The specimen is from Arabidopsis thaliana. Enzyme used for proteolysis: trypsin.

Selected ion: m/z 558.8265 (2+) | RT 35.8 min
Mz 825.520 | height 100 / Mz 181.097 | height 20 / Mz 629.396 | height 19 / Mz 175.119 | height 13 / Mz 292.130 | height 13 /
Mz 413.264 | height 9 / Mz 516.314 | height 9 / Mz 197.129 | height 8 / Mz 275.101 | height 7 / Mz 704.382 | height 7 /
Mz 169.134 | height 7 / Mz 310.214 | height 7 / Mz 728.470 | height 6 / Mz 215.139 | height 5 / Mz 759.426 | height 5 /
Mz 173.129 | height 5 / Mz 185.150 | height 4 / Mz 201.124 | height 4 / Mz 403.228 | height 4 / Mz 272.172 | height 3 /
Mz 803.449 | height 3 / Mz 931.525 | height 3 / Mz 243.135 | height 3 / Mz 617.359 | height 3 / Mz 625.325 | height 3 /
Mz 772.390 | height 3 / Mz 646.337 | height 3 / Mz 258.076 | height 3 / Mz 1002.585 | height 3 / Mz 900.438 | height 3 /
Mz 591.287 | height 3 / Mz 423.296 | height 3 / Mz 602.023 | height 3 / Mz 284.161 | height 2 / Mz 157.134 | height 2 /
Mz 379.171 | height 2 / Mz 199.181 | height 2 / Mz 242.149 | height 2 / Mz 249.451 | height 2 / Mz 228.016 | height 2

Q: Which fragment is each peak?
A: [(175.119, "y1"), (403.228, "y3"), (516.314, "y4"), (629.396, "y5"), (728.470, "y6"), (825.520, "y7"), (413.264, "y7²⁺"), (292.130, "b2"), (275.101, "b2-NH3"), (169.134, "int PV-CO"), (197.129, "int PV"), (310.214, "int PVI"), (423.296, "int PVIL")]

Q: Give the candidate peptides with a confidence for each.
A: YQPVILIDR [very high]

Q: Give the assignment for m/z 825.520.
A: m/z 825.520, ion y7, the last 7 residues (PVILIDR), charge 1+.

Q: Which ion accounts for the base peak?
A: The ion y7 accounts for m/z 825.520: the last 7 residues (PVILIDR), charge 1+.